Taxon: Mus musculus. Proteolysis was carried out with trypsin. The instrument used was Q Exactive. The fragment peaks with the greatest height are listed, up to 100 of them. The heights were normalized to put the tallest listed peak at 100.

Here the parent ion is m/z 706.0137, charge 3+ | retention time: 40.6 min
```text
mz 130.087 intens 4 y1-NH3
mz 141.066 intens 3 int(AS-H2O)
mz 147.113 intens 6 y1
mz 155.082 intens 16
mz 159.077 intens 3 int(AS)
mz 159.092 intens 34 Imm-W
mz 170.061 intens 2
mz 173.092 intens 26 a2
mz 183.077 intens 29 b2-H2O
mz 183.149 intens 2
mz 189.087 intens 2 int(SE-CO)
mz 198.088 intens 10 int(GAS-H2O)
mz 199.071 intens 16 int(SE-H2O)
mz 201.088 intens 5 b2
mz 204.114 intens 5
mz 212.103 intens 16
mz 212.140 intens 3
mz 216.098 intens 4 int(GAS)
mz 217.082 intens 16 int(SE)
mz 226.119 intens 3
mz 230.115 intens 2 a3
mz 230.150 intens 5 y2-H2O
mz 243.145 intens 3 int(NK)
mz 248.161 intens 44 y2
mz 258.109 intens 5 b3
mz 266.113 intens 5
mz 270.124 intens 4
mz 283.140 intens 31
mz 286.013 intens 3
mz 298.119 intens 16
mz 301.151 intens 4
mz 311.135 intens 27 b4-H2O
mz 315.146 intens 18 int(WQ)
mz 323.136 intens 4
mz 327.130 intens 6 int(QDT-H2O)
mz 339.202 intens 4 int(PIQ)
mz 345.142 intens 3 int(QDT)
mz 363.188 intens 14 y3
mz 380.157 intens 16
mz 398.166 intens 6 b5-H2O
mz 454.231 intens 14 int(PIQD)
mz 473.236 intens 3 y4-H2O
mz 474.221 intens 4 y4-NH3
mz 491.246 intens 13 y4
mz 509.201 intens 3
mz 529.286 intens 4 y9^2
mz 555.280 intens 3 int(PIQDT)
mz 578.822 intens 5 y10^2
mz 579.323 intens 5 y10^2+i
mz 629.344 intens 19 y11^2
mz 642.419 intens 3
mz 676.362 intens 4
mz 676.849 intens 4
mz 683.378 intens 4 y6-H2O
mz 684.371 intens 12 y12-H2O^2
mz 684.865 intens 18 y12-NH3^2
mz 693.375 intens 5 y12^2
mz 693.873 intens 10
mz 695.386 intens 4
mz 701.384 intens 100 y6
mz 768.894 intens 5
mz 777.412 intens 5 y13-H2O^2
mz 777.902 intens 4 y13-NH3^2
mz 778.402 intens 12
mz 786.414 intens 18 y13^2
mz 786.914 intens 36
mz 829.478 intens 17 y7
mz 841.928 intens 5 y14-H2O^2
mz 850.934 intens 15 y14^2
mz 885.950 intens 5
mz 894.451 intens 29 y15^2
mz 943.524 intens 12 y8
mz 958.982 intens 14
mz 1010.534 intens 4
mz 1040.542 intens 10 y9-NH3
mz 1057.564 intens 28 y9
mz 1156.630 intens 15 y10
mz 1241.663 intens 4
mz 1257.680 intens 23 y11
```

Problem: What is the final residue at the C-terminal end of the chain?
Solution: K, lysine.

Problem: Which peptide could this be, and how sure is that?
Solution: {"EAGASEWQTVNNKPIQDTK": 0.99}

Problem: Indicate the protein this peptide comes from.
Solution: Myomesin-3 (Myom3, A2ABU4), residues 641 to 659.

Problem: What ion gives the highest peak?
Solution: You are looking at y6 at m/z 701.384, which corresponds to the last 6 residues (PIQDTK), charge 1+.

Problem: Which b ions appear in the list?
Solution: b2 and b3.

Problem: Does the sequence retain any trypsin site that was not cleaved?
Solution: Missed sites: 0.